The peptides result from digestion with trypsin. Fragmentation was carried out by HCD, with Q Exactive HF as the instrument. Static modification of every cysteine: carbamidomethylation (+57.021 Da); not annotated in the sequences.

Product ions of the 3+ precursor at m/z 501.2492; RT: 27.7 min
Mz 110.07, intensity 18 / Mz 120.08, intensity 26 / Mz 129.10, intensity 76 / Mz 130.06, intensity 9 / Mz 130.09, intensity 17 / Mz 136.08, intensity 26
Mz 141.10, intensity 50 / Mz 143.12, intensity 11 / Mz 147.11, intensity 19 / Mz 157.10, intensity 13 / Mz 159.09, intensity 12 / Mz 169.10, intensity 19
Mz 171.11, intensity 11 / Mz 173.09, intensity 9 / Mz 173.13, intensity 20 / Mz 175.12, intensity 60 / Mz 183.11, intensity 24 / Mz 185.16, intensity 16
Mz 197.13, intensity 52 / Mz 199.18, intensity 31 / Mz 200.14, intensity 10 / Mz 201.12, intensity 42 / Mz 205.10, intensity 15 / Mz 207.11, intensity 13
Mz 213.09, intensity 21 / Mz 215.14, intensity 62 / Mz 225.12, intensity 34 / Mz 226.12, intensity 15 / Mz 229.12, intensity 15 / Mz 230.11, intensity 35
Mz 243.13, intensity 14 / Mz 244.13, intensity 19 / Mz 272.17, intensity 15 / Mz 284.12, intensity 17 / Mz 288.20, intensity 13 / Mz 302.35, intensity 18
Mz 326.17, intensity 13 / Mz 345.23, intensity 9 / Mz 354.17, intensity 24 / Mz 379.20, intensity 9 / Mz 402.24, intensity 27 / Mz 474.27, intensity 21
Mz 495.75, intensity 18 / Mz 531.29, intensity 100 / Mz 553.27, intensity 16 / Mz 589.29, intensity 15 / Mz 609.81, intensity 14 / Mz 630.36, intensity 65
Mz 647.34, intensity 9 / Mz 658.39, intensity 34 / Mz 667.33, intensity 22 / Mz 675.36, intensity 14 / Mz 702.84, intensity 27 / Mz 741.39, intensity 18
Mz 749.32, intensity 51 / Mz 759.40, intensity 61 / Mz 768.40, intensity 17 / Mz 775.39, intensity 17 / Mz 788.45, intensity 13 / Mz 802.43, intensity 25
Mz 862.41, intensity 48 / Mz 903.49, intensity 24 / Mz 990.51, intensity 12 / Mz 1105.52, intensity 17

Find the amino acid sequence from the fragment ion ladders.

From precursor m/z 501.2492 and charge 3+, the neutral mass comes to 1500.726 Da.

Beginning at water plus a proton (19.018), read the y ions from the C-terminus:
y1 175.12: +156.10 = R
y3 345.23: +170.11 = a gap consistent with A + V, or G + L/I
y4 474.27: +129.04 = E
y5 589.29: +115.02 = D
y6 749.32: +160.03 = C(+57.02)
y7 862.41: +113.09 = L/I
y8 990.51: +128.10 = K
y9 1105.52: +115.01 = D
Step from the final y ion to the whole peptide (MH+): 396.21 = a gap of unknown composition

b series from the N-terminal end, starting value H+ (1.007):
b2 169.10: +168.09 = a gap consistent with A + P
b3 284.12: +115.02 = D

The complement of y 1105.52 lies 113.10 from b 284.12: L/I

Putting the steps together: (168.09 Da)DLDKLCDE(170.11 Da)R. This is not a full sequence. L = Leu or Ile.

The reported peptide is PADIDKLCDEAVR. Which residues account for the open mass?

168.09 = PA (calculated 168.090)
170.11 = AV (calculated 170.106)
Whole peptide: calculated 1500.724 Da, measured 1500.726.

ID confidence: confident, 99%
Labelled peaks: 141.10 [a2] | 169.10 [b2] | 175.12 [y1] | 284.12 [b3] | 345.23 [y3] | 379.20 [b4-H2O] | 474.27 [y4] | 495.75 [y8^2+] | 553.27 [y9^2+] | 589.29 [y5] | 609.81 [y10^2+] | 667.33 [y11^2+] | 702.84 [y12^2+] | 749.32 [y6] | 862.41 [y7] | 990.51 [y8] | 1105.52 [y9]